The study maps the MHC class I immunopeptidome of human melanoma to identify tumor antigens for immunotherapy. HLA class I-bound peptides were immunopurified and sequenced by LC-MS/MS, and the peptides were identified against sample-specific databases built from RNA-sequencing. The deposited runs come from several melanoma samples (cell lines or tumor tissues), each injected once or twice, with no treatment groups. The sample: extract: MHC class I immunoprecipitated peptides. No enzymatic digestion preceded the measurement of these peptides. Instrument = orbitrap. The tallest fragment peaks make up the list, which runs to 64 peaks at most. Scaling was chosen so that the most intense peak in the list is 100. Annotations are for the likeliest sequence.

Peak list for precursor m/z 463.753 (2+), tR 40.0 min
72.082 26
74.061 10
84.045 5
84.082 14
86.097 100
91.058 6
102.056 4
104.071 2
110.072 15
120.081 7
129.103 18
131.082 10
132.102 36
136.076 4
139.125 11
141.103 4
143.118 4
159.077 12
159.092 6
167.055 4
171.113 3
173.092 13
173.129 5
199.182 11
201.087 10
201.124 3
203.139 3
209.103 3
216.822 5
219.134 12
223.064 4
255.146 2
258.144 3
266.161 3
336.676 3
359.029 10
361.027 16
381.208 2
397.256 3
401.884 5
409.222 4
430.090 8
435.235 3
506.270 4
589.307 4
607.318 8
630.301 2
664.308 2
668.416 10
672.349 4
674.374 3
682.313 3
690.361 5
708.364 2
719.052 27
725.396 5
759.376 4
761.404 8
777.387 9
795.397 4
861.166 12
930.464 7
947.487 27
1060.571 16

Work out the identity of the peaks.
[(132.102, "y(1) +L"), (219.134, "y(2) +S"), (435.235, "b(4)"), (506.270, "b(5) +A"), (607.318, "b(6) +T"), (708.364, "b(7) +T"), (795.397, "b(8) +S"), (201.124, "y(2)-H2O"), (589.307, "b(6)-H2O"), (690.361, "b(7)-H2O"), (777.387, "b(8)-H2O"), (74.061, "a(1)"), (171.113, "a(2)"), (173.092, "AT internal"), (209.103, "HA internal"), (72.082, "V immonium"), (86.097, "L/I immonium"), (110.072, "H immonium")]

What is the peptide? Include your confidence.
TPVHATTSL
Probability correct: 99%
Other contenders: none close

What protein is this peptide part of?
Putative uncharacterized protein ARHGAP5-AS1 (ARHGAP5-AS1, Q96IT6), residues 34 to 42.

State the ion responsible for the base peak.
At m/z 86.097 the ion is L/I immonium, which denotes the immonium ion of leucine or isoleucine.

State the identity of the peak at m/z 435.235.
The ion at m/z 435.235 is b(4), corresponding to the first 4 residues (TPVH), charge 1+.